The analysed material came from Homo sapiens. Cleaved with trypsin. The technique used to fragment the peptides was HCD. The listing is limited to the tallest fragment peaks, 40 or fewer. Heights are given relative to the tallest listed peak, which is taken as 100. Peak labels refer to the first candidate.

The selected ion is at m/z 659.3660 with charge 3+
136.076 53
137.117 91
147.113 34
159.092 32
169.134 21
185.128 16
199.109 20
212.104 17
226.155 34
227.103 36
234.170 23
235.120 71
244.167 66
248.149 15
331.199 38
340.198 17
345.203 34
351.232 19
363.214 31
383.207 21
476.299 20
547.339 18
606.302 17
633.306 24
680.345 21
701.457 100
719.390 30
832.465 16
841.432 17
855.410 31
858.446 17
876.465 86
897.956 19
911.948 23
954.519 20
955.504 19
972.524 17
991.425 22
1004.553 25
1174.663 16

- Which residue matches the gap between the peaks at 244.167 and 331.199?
  gap=87.032; residue=serine (S); residue mass=87.032

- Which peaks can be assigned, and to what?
  136.076 Imm-Y, 147.113 y(1), 159.092 Imm-W, 199.109 PE-28 internal, 212.104 NP internal, 226.155 y(2)-18, 227.103 PE internal, 235.120 b(2), 244.167 y(2), 331.199 y(3), 340.198 PKN internal, 345.203 b(3)-18, 363.214 b(3), 383.207 PVW internal, 633.306 PVWYS internal, 680.345 y(5), 841.432 b(8)-18, 858.446 y(7)-18, 876.465 y(7), 954.519 b(9)-18, 955.504 b(9)-17, 972.524 b(9), 1004.553 y(8), 1174.663 y(10)

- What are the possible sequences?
  HPKNPEVGLKPVWYSPK (99%)